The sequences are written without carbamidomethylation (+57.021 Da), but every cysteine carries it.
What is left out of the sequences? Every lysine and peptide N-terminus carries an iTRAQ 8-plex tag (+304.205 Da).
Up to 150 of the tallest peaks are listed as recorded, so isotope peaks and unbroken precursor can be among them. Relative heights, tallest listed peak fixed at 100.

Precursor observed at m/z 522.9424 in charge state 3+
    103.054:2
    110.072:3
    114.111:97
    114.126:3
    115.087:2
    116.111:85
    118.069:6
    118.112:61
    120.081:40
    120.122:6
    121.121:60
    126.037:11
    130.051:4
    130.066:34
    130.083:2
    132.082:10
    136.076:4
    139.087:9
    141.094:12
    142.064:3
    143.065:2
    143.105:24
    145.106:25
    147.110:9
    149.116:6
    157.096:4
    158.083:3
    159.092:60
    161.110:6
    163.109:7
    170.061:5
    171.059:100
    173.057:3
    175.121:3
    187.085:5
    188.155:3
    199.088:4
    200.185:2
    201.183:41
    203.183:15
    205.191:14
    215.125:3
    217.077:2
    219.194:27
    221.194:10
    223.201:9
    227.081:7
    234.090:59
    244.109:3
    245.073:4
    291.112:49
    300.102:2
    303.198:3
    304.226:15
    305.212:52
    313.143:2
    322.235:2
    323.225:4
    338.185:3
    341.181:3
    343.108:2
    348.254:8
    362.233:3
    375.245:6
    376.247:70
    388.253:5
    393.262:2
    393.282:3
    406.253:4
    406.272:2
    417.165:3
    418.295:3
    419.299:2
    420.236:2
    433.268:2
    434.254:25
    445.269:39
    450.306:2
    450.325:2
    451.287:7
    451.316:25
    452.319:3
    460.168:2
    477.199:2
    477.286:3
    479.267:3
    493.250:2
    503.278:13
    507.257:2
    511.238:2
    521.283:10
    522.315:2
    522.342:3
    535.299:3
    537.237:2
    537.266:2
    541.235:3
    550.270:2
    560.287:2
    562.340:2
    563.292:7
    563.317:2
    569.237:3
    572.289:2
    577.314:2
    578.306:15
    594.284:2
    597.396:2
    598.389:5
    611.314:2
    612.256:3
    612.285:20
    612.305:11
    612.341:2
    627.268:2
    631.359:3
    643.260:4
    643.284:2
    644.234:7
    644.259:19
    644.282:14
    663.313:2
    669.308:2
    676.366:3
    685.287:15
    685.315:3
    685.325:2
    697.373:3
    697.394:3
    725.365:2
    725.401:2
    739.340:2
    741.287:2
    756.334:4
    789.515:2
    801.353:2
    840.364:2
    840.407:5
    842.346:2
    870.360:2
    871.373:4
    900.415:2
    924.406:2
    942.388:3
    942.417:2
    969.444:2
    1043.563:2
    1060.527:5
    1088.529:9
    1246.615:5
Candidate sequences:
1. TDGFDEFK (0.90)
Formula: C57[13C]14H107N15[15N]2O22 | Intensity explained: 29% | Cleavages seen: 7 of 7 | Source protein: Promyelocytic leukemia (PML, A0ABI7YN18) | Position in protein: 369-376 | Protein's organism: Felis catus | Residues whose order the peaks leave open: none
Ion assignments: reporter ion 114.111 | reporter ion 116.111 | reporter ion 118.112 | reporter ion 120.122 | reporter ion 121.121 | whole tag 305.212 | b1 406.253 | y1 451.316 | y1 iso1 452.319 | b2-H2O 503.278 | b2 521.283 | b3-H2O 560.287 | y7-H2O²⁺ 572.289 | b3 578.306 | y2 598.389 | b4 725.365 | b5 840.407 | b6 969.444

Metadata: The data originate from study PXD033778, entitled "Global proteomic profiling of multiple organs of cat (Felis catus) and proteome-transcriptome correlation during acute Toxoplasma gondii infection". The biological source of the sample is Felis catus. Sample details: time: 7 days post-infection. The digest was prepared with trypsin. The data come from TripleTOF 5600.